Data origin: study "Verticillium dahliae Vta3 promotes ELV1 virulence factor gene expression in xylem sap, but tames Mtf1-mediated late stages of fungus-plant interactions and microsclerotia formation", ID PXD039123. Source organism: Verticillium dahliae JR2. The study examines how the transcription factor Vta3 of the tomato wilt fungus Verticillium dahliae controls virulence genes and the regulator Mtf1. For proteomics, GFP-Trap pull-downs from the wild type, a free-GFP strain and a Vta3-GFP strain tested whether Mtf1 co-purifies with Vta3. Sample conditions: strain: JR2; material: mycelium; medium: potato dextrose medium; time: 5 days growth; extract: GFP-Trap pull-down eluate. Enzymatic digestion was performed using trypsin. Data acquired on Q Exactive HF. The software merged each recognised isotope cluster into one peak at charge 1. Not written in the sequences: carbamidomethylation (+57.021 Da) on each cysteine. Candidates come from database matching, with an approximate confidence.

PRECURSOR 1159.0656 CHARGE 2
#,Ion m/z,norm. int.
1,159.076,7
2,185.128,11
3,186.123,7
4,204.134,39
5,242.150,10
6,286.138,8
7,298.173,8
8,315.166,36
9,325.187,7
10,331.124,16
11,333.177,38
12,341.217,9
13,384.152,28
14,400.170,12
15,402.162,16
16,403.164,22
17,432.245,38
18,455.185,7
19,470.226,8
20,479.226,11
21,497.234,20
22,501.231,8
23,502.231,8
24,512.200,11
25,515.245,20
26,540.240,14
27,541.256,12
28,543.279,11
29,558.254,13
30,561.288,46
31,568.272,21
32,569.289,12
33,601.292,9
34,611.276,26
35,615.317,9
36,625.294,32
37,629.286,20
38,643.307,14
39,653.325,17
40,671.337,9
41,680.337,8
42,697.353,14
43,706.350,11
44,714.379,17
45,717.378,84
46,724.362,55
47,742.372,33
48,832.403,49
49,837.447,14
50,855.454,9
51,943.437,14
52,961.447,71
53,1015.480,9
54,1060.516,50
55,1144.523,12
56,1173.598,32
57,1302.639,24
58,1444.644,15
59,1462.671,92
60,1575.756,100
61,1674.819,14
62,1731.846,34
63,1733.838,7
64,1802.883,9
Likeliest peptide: LAGTGDAGVICELVEDGVEVEGK
How sure: 0.99
Modifications: only the fixed ones
Calculated mass: 2316.1155 Da
Precursor mass error: +0.5 ppm
Explained intensity: 79%
Backbone bonds with an ion: 17 of 22
Neutral mass: 2316.117 Da
Order not shown by the fragments: L1-A2, T4-D6, G17-V18, G22-K23
Peaks accounted for: y2 at 204.134; y3 at 333.177; y4 at 432.245; y5 at 561.288; y7 at 717.378; y8 at 832.403; y9 at 961.447; y10 at 1060.516; y11 at 1173.598; y12 at 1302.639; y13 at 1462.671; y14 at 1575.756; y15 at 1674.819; y16 at 1731.846; y17 at 1802.883; b2 at 185.128; b3 at 242.150; b6 at 515.245; b8 at 643.307; b9 at 742.372; b10 at 855.454; b11 at 1015.480; b12 at 1144.523; y2-H2O at 186.123; y3-H2O at 315.166; y5-H2O at 543.279; y9-H2O at 943.437; b4-H2O at 325.187; b6-H2O at 497.234; b7-H2O at 568.272; b8-H2O at 625.294; b9-H2O at 724.362; b10-H2O at 837.447; a9 at 714.379; int(GT) at 159.076; int(GVE) at 286.138; int(GTGD) at 331.124; int(AGVI) at 341.217; int(ICE) at 403.164; int(VICE) at 502.231